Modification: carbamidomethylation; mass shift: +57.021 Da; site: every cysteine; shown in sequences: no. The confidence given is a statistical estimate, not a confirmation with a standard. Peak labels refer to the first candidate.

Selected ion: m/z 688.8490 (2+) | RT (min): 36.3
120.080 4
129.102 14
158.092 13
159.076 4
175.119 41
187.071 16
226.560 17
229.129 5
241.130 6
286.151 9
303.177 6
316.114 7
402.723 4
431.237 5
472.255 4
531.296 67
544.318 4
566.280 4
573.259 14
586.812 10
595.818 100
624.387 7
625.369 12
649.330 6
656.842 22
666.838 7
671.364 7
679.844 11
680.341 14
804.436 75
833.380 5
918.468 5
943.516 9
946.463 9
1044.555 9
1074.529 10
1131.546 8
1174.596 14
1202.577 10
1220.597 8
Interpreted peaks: y1 +R (175.119), y3 +GA (303.177), y4 +Q (431.237), y5 +L (544.318), y7 +PY (804.436), y7++ (402.723), y9++ +TR (531.296), y10++ +E (595.818), b2 +AD (187.071), b3 +E (316.114), b5 +TR (573.259), b7 +PY (833.380), b8 +L (946.463), b9 +Q (1074.529), b10 +G (1131.546), b10++ (566.280), b11 +A (1202.577), y1-NH3 (158.092), y2-NH3 (229.129), y3-NH3 (286.151), y8-NH3 (943.516), y8-NH3++ (472.255), y9-NH3 (1044.555), y10-H2O++ (586.812), a2 (159.076), a8 (918.468), prec-H2O++ (679.844), prec-NH3++ (680.341)
Peptide call: ADETRPYLQGAR, probability 0.99
Molecular formula: C58H93N19O20 | Error: -0.7 ppm | Cleavages seen: 8 of 11 | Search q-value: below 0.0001 | Precursor neutral mass: 1375.683 Da

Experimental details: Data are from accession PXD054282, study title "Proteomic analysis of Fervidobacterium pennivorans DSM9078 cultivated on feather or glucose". organism=Fervidobacterium pennivorans DSM 9078. The sample: strain: DSM 9078; genome: CP003260. Protease used: trypsin. The experiment used Orbitrap Exploris 480 as its mass spectrometer.